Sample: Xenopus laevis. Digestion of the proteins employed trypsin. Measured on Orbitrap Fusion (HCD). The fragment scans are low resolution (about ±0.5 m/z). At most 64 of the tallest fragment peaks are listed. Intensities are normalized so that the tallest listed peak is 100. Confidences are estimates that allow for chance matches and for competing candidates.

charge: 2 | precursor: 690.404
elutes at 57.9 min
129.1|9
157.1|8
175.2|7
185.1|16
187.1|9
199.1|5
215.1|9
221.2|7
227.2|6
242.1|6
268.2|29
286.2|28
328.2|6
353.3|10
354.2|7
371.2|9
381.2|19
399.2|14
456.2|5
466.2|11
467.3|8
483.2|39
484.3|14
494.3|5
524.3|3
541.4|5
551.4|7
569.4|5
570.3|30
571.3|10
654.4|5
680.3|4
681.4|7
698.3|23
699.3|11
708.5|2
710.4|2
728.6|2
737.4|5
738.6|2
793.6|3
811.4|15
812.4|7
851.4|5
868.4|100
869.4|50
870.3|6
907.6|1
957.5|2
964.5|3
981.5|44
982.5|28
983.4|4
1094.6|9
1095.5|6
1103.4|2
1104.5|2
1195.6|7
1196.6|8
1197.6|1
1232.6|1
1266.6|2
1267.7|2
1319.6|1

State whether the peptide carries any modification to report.
None to report.

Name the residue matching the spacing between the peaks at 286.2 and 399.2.
The interval measures 113.0 and matches leucine or isoleucine (L/I), residue mass 113.1.

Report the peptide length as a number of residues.
A total of 13 residues.

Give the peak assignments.
175.2 -> y1, 483.2 -> y4, 570.3 -> y5, 698.3 -> y6, 811.4 -> y7, 868.4 -> y8, 981.5 -> y9, 1094.6 -> y10, 1195.6 -> y11, 1266.6 -> y12, 185.1 -> b2, 286.2 -> b3, 399.2 -> b4, 569.4 -> b6, 466.2 -> y4-NH3, 680.3 -> y6-H2O, 851.4 -> y8-NH3, 964.5 -> y9-NH3, 268.2 -> b3-H2O, 381.2 -> b4-H2O, 494.3 -> b5-H2O, 551.4 -> b6-H2O, 371.2 -> a4, 541.4 -> a6, 654.4 -> a7, 484.3 -> y4 isotope, 571.3 -> y5 isotope, 699.3 -> y6 isotope, 812.4 -> y7 isotope, 869.4 -> y8 isotope, 982.5 -> y9 isotope, 1095.5 -> y10 isotope

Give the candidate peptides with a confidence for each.
LATLLGLQSPPNR
ID confidence: 99%
Runners-up: none

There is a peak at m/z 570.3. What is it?
That peak, m/z 570.3, is y5: the last 5 residues (SPPNR), charge 1+.

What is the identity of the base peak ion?
m/z 868.4 is y8: the last 8 residues (GLQSPPNR), charge 1+.